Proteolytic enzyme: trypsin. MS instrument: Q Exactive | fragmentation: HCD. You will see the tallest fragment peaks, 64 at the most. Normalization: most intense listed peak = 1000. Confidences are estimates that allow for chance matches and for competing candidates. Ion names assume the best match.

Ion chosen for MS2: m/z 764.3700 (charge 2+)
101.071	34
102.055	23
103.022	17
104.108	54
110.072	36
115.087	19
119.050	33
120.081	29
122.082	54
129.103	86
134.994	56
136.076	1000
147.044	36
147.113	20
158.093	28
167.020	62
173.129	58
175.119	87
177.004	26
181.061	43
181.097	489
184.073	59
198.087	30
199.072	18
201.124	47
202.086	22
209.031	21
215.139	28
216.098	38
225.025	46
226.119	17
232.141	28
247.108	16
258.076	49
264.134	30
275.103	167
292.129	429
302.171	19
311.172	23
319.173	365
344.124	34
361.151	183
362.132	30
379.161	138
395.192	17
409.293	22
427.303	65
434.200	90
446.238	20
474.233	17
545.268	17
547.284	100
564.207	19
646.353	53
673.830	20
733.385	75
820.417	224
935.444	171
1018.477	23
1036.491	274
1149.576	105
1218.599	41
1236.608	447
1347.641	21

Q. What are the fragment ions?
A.
175.119 → y1
232.141 → y2
319.173 → y3
434.200 → y4
547.284 → y5
646.353 → y6
733.385 → y7
820.417 → y8
935.444 → y9
1036.491 → y10
1149.576 → y11
1236.608 → y12
292.129 → b2
379.161 → b3
158.093 → y1-17
1018.477 → y10-18
1218.599 → y12-18
1347.641 → y13-17
673.830 → y13-18^2
275.103 → b2-17
361.151 → b3-18
362.132 → b3-17
474.233 → b4-18
264.134 → a2
173.129 → int SL-28
198.087 → int QS-18
201.124 → int SL
215.139 → int LT
216.098 → int QS
302.171 → int SLT
101.071 → Q immonium
136.076 → Y immonium

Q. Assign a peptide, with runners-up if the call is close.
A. YQSLTDSSVLDSGR
Posterior probability: 99%

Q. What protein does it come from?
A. HATPase_c domain-containing protein (A0A1I8HGW6), residues 50 to 63; the same sequence is also encoded elsewhere (other genes: 5).

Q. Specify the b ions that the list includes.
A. b2 and b3.

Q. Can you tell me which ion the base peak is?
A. m/z 136.076 is identified as Y immonium, representing the immonium ion of tyrosine.